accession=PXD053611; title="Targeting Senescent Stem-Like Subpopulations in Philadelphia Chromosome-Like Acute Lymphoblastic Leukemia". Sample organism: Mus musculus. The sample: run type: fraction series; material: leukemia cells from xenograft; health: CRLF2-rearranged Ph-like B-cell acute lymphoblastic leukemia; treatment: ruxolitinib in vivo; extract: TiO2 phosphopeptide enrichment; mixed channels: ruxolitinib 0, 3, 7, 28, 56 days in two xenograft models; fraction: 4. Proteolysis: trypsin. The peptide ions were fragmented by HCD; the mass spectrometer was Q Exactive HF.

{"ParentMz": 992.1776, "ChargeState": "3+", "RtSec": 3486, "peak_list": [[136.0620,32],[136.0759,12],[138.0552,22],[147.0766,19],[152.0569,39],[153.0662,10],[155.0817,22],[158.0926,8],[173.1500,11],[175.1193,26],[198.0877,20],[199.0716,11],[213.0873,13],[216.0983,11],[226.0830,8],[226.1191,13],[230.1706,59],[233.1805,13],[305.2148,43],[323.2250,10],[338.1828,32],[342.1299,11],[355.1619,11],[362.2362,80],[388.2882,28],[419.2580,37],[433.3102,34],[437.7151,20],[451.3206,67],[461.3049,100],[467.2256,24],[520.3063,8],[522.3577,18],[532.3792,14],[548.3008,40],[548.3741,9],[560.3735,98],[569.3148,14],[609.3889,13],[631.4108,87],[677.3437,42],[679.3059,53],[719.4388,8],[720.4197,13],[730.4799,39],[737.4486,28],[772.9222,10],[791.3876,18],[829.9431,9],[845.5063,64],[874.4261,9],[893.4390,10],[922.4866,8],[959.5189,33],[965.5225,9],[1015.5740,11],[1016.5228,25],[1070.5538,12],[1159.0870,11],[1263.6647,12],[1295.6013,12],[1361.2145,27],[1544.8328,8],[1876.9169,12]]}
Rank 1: (tmtpro)-GVVAVDSTANGGPALGS(ph)REDQSAK(tmtpro)
How sure: confident, 99%
Modified residues: a TMTpro tag on the N-terminus, phosphorylation on S17 and a TMTpro tag on K24; Molecular formula: C109[13C]14H207N32[15N]4O46P; Monoisotopic mass: 2973.5054 Da; Protein: Amino acid transporter (Slc1a5, Q5U647); Protein's organism: Mus musculus
Interpreted peaks: 155.08 internal GP; 198.09 internal QS-H2O; 216.10 internal QS; 226.12 internal GPA; 305.21 whole tag; 362.24 b1; 433.31 a2; 451.32 y1; 461.30 b2; 522.36 y2; 532.38 a3; 560.37 b3; 569.31 y7 2+; 609.39 y3; 631.41 b4; 719.44 y4-H2O; 720.42 y4-NH3; 730.48 b5; 737.45 y4; 772.92 y12-H3PO4 2+; 829.94 y14-H3PO4 2+; 845.51 b6; 922.49 y16-H3PO4 2+; 959.52 parent-H3PO4 3+; 1015.57 b8-H2O; 1016.52 y18-H3PO4 2+; 1070.55 b20-H3PO4 2+; 1159.09 y21-H3PO4 2+; 1263.66 y9-H3PO4; 1544.83 y12-H3PO4